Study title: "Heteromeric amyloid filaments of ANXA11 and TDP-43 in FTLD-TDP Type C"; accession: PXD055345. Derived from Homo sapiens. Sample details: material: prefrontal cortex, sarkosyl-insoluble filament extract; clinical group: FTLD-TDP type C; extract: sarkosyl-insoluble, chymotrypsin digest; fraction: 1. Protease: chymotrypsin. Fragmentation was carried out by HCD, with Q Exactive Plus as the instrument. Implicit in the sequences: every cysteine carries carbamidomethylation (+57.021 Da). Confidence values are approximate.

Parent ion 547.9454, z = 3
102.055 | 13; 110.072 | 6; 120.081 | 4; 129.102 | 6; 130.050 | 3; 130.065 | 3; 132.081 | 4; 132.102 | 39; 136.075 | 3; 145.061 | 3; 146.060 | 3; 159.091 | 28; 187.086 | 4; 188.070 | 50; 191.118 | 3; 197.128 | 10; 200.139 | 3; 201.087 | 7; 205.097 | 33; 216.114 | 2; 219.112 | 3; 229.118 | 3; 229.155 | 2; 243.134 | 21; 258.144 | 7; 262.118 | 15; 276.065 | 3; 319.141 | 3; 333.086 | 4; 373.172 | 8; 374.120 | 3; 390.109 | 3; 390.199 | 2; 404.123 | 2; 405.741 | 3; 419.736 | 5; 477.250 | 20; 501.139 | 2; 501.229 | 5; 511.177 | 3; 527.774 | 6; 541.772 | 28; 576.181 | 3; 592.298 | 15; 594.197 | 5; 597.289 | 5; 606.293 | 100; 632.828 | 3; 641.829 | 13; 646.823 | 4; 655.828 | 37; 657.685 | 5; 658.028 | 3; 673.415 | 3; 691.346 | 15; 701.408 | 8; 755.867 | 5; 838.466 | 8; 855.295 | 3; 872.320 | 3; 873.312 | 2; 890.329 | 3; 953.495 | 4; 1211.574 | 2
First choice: AFVRQVHDEEVAEL [high]
Chemical formula: C72H112N20O24; Calculated monoisotopic mass: 1640.8158 Da; Matched intensity: 55%; Bond coverage: 9 of 13; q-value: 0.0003; Source protein: Alpha-internexin (INA, Q16352); Location: 225-238; Observed mass: 1640.814 Da
Peaks accounted for: 102.06 [E immonium]; 110.07 [H immonium]; 120.08 [F immonium]; 132.10 [y1+]; 191.12 [a2+]; 201.09 [int(AE)]; 219.11 [b2+]; 229.12 [int(EV)]; 243.13 [y2-H2O+]; 374.12 [int(DEE)]; 419.74 [b7++]; 477.25 [b8++]; 511.18 [int(HDEE)]; 541.77 [b9++]; 597.29 [b10-H2O++]; 606.29 [b10++]; 646.82 [b11-H2O++]; 655.83 [b11++]; 673.42 [a6+]; 691.35 [b12++]; 701.41 [b6+]; 755.87 [b13++]; 838.47 [b7+]; 953.50 [b8+]; 1211.57 [b10+]